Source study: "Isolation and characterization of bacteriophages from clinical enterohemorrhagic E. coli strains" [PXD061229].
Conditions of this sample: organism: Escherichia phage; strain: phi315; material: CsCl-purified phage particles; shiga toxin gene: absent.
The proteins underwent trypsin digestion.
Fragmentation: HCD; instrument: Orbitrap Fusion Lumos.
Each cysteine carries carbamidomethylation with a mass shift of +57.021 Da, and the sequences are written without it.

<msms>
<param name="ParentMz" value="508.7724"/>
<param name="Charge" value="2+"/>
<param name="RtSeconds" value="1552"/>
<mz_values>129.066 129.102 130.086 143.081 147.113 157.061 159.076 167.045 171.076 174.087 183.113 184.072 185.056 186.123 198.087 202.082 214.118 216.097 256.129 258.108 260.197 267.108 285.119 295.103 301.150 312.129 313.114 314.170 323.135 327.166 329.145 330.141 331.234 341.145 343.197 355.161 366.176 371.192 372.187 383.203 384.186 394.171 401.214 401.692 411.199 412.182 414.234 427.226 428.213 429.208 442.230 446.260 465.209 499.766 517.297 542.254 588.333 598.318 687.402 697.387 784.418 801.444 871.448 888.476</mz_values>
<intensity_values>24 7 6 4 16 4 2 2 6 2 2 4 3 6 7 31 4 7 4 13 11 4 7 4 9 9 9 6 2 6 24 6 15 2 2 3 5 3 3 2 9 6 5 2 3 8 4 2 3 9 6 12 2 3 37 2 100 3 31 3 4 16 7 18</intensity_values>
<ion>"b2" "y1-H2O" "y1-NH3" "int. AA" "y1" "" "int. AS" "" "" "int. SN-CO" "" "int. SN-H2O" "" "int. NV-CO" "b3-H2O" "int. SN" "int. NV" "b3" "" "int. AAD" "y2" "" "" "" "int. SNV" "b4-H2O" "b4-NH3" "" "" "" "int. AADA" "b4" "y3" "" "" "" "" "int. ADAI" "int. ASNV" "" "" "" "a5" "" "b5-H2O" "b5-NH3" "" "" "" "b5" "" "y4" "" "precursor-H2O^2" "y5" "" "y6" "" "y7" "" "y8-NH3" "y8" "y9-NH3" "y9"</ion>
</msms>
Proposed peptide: GASNVAADAIK
How sure: very high
Mods: none
Monoisotopic mass: 1015.5298 Da
Intensity explained: 81%
Bond coverage: 9 of 10
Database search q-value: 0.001
Observed mass: 1015.530 Da